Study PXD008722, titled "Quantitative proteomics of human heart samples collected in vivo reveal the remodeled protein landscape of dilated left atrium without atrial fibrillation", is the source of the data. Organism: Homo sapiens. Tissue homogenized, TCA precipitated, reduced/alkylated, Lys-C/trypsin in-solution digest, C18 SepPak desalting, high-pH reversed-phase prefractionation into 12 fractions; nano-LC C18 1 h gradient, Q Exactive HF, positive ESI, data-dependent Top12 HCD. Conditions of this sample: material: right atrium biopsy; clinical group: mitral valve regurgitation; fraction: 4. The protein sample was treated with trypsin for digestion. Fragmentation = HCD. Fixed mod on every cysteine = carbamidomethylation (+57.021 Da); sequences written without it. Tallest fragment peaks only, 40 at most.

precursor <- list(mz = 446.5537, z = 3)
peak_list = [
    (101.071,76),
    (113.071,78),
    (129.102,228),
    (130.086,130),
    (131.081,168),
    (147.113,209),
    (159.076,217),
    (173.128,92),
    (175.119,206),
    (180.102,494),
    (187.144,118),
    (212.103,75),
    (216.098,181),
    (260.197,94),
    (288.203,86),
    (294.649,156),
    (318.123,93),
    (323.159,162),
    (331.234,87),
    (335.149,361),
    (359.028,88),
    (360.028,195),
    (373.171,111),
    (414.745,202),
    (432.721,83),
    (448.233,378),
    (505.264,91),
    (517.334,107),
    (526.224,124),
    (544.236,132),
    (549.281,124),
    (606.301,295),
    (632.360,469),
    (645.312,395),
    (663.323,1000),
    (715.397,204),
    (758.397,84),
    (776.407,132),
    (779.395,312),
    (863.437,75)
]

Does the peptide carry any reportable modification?
No, there is none to report.

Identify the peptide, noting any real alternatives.
ASSQTSLGGTICR
P(correct): 0.99

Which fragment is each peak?
imm. Q 101.071 | a2 131.081 | b2 159.076 | y1 175.119 | internal SQ 216.098 | y5-H2O²⁺ 294.649 | y2-NH3 318.123 | y6-H2O²⁺ 323.159 | y2 335.149 | y3 448.233 | b6-H2O 544.236 | y4 549.281 | y5 606.301 | y6-H2O 645.312 | y6 663.323 | y7-H2O 758.397 | y7 776.407 | y8 863.437

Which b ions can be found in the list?
b2.

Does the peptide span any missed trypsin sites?
No missed sites.

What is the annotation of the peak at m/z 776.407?
Peak m/z 776.407 -> y7: the last 7 residues (LGGTICR), charge 1+.

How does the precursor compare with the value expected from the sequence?
The error is -0.9 ppm, given a calculated m/z of 446.5541.